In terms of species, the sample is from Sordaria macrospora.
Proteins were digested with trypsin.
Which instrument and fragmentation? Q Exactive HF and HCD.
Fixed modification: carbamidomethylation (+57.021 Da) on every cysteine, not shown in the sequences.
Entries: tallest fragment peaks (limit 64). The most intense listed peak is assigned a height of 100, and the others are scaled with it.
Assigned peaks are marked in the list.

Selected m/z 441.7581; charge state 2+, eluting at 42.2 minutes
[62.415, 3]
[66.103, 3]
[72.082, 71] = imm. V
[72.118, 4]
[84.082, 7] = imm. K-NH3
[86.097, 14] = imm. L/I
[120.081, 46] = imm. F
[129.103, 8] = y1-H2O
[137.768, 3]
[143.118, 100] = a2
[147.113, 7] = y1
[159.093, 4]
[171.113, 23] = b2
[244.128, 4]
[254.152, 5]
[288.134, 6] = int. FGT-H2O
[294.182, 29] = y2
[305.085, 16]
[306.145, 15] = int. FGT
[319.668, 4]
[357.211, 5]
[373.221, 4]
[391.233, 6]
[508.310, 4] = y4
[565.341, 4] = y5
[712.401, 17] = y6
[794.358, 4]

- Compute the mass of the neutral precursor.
  Applying (m/z − 1.00728) × 2 yields 881.502 Da.

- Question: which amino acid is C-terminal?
  K, that is, lysine.

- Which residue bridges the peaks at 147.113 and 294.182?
  The gap is 147.069, which matches phenylalanine (F), residue mass 147.068.

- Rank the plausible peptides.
  AVFGTIFK - 99%

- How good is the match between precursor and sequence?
  From the calculated m/z, 441.7578, an error of +0.6 ppm follows.

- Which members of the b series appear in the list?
  b2.